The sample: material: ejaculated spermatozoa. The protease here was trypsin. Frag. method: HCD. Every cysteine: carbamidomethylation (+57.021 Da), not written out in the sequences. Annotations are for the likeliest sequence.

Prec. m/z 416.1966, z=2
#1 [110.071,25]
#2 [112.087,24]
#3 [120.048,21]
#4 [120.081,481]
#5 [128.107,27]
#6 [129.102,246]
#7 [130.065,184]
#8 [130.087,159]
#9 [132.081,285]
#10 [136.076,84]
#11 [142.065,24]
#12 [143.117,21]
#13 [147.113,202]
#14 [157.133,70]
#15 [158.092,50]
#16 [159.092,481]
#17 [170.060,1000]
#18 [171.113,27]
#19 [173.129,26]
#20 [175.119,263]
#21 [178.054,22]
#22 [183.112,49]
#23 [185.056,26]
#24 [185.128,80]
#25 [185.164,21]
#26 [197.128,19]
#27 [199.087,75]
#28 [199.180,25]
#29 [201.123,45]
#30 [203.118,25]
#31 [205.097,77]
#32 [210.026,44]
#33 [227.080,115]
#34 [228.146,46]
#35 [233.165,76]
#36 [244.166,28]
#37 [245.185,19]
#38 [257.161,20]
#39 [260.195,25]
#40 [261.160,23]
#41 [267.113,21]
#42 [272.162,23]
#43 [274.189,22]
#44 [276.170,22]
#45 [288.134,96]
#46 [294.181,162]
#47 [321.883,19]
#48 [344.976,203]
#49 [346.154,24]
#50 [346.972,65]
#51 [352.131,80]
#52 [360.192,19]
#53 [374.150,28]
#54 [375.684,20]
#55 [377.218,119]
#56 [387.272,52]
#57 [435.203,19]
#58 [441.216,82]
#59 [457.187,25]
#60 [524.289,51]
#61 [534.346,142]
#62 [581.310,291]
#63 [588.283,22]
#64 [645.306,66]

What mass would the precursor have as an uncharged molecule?
M = (m/z − 1.00728) × 2 = 830.379 Da.

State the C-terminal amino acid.
Lysine, i.e. K.

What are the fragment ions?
[(120.081, "Imm-F"), (129.102, "y1-H2O+"), (130.087, "y1-NH3+"), (147.113, "y1+"), (159.092, "Imm-W"), (276.170, "y2-H2O+"), (294.181, "y2+"), (352.131, "internal-GFM[+15.9949]"), (377.218, "y3-CH4SO+"), (441.216, "y3+"), (524.289, "y4-CH4SO+"), (581.310, "y5-CH4SO+"), (588.283, "y4+"), (645.306, "y5+")]

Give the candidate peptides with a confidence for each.
WGFM[+15.9949]FK
How sure: firm

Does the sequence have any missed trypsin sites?
Missed cleavages: none.

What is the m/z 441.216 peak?
m/z 441.216 corresponds to y3+, i.e. the last 3 residues (MFK), charge 1+.